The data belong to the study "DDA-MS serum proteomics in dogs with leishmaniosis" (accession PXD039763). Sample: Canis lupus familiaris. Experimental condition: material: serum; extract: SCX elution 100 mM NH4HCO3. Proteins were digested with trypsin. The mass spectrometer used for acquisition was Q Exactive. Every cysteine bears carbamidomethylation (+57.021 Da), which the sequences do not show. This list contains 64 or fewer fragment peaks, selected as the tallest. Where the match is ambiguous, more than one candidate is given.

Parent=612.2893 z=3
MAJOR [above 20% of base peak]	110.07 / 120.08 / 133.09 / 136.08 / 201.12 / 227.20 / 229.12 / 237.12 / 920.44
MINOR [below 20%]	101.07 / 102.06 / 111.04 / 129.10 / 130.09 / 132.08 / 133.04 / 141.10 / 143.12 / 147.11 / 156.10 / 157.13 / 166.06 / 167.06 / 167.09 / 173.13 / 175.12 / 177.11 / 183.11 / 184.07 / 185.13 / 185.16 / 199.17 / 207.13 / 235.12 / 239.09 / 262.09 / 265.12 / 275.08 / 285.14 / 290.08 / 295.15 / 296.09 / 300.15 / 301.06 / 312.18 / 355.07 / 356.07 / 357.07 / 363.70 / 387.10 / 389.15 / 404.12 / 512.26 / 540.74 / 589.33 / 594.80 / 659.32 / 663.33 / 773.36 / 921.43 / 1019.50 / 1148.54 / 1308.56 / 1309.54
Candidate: DIAINCEVFNFAEHR
Confidence: 0.99
Modified residues: only the fixed ones
Theoretical neutral mass: 1833.8468 Da
Cleavages seen: 11 of 14
Observed mass: 1833.846 Da
Assigned peaks: 175.12 y(1) | 312.18 y(2) | 512.26 y(4) | 659.32 y(5) | 773.36 y(6) | 920.44 y(7) | 1019.50 y(8) | 1148.54 y(9) | 1308.56 y(10) | 229.12 b(2) | 300.15 b(3) | 295.15 y(2)-NH3 | 201.12 a(2) | 157.13 int(IA-CO) | 185.13 int(IA) | 262.09 int(CE-CO) | 275.08 int(NC) | 290.08 int(CE) | 389.15 int(CEV) | 404.12 int(NCE) | 102.06 E immonium | 110.07 H immonium | 120.08 F immonium | 133.04 C(cam) immonium